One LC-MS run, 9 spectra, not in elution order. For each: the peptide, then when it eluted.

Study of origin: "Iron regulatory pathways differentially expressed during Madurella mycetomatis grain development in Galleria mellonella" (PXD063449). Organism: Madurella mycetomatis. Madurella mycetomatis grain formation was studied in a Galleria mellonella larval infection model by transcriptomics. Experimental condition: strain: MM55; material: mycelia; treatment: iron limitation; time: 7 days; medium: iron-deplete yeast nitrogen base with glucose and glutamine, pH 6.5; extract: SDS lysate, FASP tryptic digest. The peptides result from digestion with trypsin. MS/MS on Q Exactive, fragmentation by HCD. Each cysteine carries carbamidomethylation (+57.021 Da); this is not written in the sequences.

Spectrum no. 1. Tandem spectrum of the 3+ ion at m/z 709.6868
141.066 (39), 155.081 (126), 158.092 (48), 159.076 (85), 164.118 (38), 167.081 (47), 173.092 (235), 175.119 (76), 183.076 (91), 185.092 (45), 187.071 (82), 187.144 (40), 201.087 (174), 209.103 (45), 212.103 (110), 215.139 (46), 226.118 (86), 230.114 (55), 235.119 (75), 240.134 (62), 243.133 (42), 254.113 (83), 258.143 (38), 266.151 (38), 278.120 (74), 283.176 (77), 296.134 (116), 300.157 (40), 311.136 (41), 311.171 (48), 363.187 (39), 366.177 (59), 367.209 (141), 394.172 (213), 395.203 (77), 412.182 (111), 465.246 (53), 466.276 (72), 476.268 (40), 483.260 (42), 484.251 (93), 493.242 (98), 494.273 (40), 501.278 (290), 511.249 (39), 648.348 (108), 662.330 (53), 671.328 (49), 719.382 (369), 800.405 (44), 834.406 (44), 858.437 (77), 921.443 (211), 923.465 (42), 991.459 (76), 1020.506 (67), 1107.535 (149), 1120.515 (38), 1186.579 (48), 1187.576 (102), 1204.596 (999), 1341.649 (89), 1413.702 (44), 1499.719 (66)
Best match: EAAGTVVSAHPSVSDAFPAGTR
Confidence: confident, 99%
Matched peaks:
GT-18 internal	141.066
y1-17	158.092
GT internal	159.076
PS-18 internal	167.081
a2	173.092
y1	175.119
b2-18	183.076
PS internal	185.092
b2	201.087
AH internal	209.103
AGT-18 internal	212.103
PAG internal	226.118
AGT internal	230.114
HP internal	235.119
GTV-18 internal	240.134
b3-18	254.113
GTV internal	258.143
SAH internal	296.134
b4-18	311.136
VSAH internal	395.203
b5-18	412.182
y5-18	483.260
y5-17	484.251
y5	501.278
b6-18	511.249
y6	648.348
y13-18^2+	662.330
y13^2+	671.328
y7	719.382
y8	834.406
y9	921.443
b10	923.465
b11	1020.506
b12	1107.535
y12-18	1186.579
y12-17	1187.576
y12	1204.596
y13	1341.649
y15	1499.719
Probably mixed in: GELEDGEDVLSEK, charge 2, m/z 710.33; its peaks: b2 187.071, b3 300.157, y3 363.187, y4 476.268, y9 991.459
Elution time: 36.6 minutes

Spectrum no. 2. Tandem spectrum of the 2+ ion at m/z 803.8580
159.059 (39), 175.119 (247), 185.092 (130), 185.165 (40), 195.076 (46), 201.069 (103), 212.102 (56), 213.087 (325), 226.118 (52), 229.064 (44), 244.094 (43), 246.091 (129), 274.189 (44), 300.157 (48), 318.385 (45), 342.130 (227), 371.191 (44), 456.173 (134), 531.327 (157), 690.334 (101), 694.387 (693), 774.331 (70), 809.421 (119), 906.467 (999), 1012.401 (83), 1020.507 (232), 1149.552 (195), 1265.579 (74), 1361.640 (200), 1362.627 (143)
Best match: MNPDENPDYGSLVR
Confidence: confident, 99%
Matched peaks:
y1	175.119
PD-28 internal	185.092
NP internal	212.102
PD internal	213.087
b2-17	229.064
EN internal	244.094
b2	246.091
y2	274.189
PDE internal	342.130
NPDE internal	456.173
y5	531.327
y6	694.387
y7	809.421
y8	906.467
y9	1020.507
y10	1149.552
y12	1361.640
Elution time: 37.4 minutes

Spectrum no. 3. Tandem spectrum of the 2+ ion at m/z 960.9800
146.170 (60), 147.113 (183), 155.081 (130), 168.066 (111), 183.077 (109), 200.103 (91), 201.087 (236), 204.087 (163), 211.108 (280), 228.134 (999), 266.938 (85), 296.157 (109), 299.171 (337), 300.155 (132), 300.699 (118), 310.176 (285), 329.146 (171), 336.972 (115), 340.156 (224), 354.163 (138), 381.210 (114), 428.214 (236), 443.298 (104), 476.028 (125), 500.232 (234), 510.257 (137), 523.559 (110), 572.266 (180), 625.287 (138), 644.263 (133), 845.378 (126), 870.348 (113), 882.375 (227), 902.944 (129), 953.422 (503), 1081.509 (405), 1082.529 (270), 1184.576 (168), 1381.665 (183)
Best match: VQAEIDAIKAEQDEAYK
Confidence: confident, 99%
Matched peaks:
y1	147.113
AE-18 internal	183.077
QA internal	200.103
AE internal	201.087
b2-17	211.108
b2	228.134
b3	299.171
IDA internal	300.155
y2	310.176
QAE internal	329.146
y3	381.210
b4	428.214
y4	510.257
y5	625.287
y7	882.375
y16-17^2+	902.944
y8	953.422
y9	1081.509
Elution time: 33.2 minutes

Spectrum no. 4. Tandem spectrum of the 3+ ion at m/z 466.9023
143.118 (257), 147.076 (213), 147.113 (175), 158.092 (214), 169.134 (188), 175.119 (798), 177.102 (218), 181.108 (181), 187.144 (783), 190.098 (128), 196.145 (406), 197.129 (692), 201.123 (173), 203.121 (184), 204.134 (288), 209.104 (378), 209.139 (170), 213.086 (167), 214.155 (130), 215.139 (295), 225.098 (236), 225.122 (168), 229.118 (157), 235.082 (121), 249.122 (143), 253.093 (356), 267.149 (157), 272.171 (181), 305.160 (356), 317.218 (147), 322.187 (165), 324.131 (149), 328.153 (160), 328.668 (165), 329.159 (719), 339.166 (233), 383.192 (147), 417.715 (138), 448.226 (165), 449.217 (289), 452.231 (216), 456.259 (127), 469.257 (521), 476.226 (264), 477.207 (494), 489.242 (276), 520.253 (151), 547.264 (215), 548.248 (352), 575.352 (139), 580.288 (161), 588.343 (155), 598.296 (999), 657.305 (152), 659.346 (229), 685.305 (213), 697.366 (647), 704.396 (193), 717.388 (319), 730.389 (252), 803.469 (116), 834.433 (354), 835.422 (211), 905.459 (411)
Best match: QLDHAHVEFFR
Confidence: confident, 99%
Matched peaks:
y1-17	158.092
y1	175.119
HA-28 internal	181.108
LD-28 internal	201.123
HA internal	209.104
a2	214.155
DH-28 internal	225.098
b2-17	225.122
LD internal	229.118
DH internal	253.093
y2-17	305.160
y2	322.187
DHA internal	324.131
b3-18	339.166
y6^2+	417.715
y3-17	452.231
y3	469.257
b4-18	476.226
b4-17	477.207
b5-18	547.264
b5-17	548.248
y4-18	580.288
y4	598.296
b6-17	685.305
y5	697.366
y6	834.433
y7	905.459
Elution time: 27.6 minutes

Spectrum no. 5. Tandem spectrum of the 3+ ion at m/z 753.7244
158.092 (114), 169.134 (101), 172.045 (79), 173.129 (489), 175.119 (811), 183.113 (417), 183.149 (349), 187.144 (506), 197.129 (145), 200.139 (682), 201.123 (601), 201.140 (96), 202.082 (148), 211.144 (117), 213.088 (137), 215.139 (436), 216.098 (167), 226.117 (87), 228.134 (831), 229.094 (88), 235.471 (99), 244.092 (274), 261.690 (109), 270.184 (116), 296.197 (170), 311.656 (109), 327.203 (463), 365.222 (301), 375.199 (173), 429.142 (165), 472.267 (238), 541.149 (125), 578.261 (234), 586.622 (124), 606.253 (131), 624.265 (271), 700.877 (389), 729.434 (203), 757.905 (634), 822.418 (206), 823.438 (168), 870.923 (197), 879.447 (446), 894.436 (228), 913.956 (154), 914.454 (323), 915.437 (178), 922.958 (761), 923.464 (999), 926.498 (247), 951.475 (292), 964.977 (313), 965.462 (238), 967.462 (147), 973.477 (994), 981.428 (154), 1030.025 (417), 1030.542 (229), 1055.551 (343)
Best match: VTLTSNENTNIEVDRVVAER
Confidence: confident, 99%
Matched peaks:
y1-17	158.092
a2	173.129
y1	175.119
b2-18	183.113
TL-28 internal	187.144
TL-18 internal	197.129
NI-28 internal	200.139
b2	201.123
SN internal	202.082
TL internal	215.139
NT internal	216.098
NI internal	228.134
NE internal	244.092
VVA internal	270.184
b3-18	296.197
y6^2+	365.222
y3	375.199
y8^2+	472.267
y12^2+	700.877
y6	729.434
y13^2+	757.905
y14^2+	822.418
y15-17^2+	870.923
y15^2+	879.447
y16-18^2+	913.956
y16-17^2+	914.454
y16^2+	922.958
y16^2+ 13C	923.464
y8-17	926.498
y17-17^2+	964.977
y17^2+	973.477
y18^2+	1030.025
y9-17	1055.551
Elution time: 40.0 minutes

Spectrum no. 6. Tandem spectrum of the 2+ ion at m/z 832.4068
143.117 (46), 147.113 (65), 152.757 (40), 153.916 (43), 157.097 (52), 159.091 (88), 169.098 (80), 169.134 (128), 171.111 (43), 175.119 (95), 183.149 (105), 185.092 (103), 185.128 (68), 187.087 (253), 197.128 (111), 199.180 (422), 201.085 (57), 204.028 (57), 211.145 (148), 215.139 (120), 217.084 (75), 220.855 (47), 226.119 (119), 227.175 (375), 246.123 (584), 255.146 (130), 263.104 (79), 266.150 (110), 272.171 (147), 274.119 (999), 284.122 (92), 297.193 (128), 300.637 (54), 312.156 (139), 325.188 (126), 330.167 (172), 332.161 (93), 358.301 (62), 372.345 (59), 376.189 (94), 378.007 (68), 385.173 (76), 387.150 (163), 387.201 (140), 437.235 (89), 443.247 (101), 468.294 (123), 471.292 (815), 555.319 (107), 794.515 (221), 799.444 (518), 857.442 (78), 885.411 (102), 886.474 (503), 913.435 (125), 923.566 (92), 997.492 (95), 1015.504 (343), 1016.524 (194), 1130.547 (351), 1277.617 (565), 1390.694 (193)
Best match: SWIFDESPFSPVPR
Confidence: confident, 99%
Matched peaks:
SP-28 internal	157.097
immonium W	159.091
PV-28 internal	169.134
y1	175.119
SP internal	185.092
PV internal	197.128
a2	246.123
y2-17	255.146
FD internal	263.104
y2	272.171
b2	274.119
SPF internal	332.161
IFD internal	376.189
b3	387.201
y4	468.294
y5	555.319
y7	799.444
y8	886.474
y9-18	997.492
y9	1015.504
y10	1130.547
y11	1277.617
y12	1390.694
Elution time: 80.2 minutes

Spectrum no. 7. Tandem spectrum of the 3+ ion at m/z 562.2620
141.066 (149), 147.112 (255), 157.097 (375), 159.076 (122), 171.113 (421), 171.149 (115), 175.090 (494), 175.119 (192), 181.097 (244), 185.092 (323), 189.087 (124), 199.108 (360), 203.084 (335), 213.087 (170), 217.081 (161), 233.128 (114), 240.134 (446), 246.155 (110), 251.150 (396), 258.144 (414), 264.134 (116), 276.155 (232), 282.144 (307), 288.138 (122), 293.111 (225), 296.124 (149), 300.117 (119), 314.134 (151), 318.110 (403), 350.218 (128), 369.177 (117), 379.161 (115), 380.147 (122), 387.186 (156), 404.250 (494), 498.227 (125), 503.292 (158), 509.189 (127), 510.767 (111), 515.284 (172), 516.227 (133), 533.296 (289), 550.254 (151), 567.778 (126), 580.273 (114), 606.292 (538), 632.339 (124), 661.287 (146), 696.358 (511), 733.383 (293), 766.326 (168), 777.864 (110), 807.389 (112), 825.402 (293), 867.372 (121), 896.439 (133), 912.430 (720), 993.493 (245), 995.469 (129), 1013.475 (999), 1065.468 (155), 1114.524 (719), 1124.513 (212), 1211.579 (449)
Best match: GVMADPTTSEYEKEK
Confidence: confident, 99%
Matched peaks:
y1	147.112
b2	157.097
PT-28 internal	171.113
MA-28 internal	175.090
PT-18 internal	181.097
DP-28 internal	185.092
TS internal	189.087
PT internal	199.108
MA internal	203.084
DP internal	213.087
SE internal	217.081
y2-18	258.144
y2	276.155
b3	288.138
EY internal	293.111
DPT-18 internal	296.124
DPT internal	314.134
MAD internal	318.110
EKE-18 internal	369.177
SEY internal	380.147
EKE internal	387.186
y3	404.250
SEYE internal	509.189
y4-18	515.284
PTTSE internal	516.227
y4	533.296
EYEK internal	550.254
y10^2+	606.292
y5	696.358
y6-18	807.389
y6	825.402
y7	912.430
y8-18	995.469
y8	1013.475
y9	1114.524
y10	1211.579
Probably mixed in: LHVVEDPYTEKEAR, charge 3, m/z 562.62; its peaks: y1 175.119, y2 246.155, b2 251.150, b3 350.218, y4 503.292, y5 632.339, y6 733.383, y8 993.493
Elution time: 21.9 minutes

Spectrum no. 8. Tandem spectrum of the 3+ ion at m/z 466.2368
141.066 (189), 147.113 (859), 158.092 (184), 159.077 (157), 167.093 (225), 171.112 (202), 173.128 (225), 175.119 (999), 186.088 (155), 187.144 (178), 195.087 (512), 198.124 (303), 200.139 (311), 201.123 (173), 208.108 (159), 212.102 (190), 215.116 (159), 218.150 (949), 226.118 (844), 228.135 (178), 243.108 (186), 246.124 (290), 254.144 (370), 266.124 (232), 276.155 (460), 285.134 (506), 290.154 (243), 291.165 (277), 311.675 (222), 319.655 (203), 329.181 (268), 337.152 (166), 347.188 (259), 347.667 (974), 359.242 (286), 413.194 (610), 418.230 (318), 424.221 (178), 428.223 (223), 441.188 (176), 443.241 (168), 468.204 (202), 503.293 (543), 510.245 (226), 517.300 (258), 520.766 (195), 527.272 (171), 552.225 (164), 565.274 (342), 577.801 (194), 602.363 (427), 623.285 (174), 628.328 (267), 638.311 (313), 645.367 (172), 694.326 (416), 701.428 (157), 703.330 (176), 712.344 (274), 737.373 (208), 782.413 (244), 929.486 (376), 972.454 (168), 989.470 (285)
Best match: GGQPQFHQVAEAK
Confidence: confident, 99%
Matched peaks:
y1	147.113
y2-18	200.139
y2-17	201.123
a3	215.116
y2	218.150
b3	243.108
y3-18	329.181
y3	347.188
QFH internal	413.194
y4	418.230
y11^3+	428.223
PQFH internal	510.245
y5	517.300
y9-17^2+	520.766
y10^2+	577.801
y6-17	628.328
PQFHQV internal	737.373
y7	782.413
y8	929.486
Elution time: 20.1 minutes

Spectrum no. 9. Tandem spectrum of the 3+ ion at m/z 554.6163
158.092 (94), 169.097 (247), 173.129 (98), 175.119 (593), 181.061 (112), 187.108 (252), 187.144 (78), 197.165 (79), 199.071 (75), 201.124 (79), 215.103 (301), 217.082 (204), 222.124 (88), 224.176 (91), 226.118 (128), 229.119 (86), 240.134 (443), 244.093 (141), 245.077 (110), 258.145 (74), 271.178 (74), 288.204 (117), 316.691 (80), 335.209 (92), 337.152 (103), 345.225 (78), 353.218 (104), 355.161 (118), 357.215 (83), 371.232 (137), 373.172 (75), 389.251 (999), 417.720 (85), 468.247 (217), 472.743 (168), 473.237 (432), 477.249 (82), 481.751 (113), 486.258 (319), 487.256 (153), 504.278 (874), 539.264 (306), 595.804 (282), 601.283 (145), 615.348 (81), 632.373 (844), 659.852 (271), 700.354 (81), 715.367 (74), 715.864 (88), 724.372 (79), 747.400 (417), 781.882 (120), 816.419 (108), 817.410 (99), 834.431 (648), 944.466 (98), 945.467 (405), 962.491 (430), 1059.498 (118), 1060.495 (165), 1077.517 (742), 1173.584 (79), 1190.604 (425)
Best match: VDEKLDQSDKDTLR
Confidence: confident, 99%
Matched peaks:
y1-17	158.092
y1	175.119
a2	187.108
DT-18 internal	199.071
LD-28 internal	201.124
b2	215.103
DT internal	217.082
LD internal	229.119
EK-18 internal	240.134
DQ internal	244.093
DE internal	245.077
EK internal	258.145
y2-17	271.178
y2	288.204
y5^2+	316.691
EKL-18 internal	353.218
DEK-18 internal	355.161
KLD internal	357.215
EKL internal	371.232
DEK internal	373.172
y3	389.251
y7^2+	417.720
y8-18^2+	472.743
y8-17^2+	473.237
y8^2+	481.751
DEKL internal	486.258
y4-17	487.256
y4	504.278
y9^2+	539.264
y10^2+	595.804
y5-17	615.348
y5	632.373
y11^2+	659.852
b6	700.354
y12-18^2+	715.367
y12-17^2+	715.864
y12^2+	724.372
y6	747.400
y13^2+	781.882
y7-18	816.419
y7-17	817.410
y7	834.431
y8-17	945.467
y8	962.491
y9-18	1059.498
y9-17	1060.495
y9	1077.517
y10-17	1173.584
y10	1190.604
Elution time: 20.0 minutes